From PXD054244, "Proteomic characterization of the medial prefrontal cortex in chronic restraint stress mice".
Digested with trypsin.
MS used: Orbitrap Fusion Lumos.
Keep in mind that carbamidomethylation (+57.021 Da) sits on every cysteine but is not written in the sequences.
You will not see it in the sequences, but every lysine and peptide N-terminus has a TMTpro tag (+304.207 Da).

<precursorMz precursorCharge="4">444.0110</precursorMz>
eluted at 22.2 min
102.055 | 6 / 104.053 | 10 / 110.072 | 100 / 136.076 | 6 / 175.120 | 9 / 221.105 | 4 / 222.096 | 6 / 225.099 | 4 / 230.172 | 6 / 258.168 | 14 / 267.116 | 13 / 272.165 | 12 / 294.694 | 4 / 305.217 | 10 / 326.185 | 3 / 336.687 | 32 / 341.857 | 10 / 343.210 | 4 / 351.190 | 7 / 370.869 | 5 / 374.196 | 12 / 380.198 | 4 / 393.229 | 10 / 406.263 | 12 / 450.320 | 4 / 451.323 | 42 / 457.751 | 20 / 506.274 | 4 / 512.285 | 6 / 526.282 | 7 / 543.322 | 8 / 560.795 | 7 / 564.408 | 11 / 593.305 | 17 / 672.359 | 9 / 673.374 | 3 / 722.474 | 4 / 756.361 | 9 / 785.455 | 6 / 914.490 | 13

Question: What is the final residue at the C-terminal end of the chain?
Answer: K (lysine).

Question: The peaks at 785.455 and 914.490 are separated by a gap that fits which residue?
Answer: Gap of 129.035 observed, consistent with residue mass 129.043 for glutamate (E).

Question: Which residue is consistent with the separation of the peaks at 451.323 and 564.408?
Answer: The gap equals 113.085 and corresponds to leucine or isoleucine (L/I), which has a residue mass of 113.084.

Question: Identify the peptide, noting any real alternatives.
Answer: THELEHSAIK
Conf.: very high

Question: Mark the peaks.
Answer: immonium E at 102.06; immonium H at 110.07; int HS at 225.10; b(2)^2 at 272.17; whole tag at 305.22; b(3)^2 at 336.69; b(6)^3 at 351.19; b(7)^3 at 380.20; b(4)^2 at 393.23; b(1) at 406.26; y(1) at 451.32; b(5)^2 at 457.75; b(6)^2 at 526.28; b(2) at 543.32; b(7)-H2O^2 at 560.80; y(2) at 564.41; b(3) at 672.36; y(4) at 722.47; b(4) at 785.46; b(5) at 914.49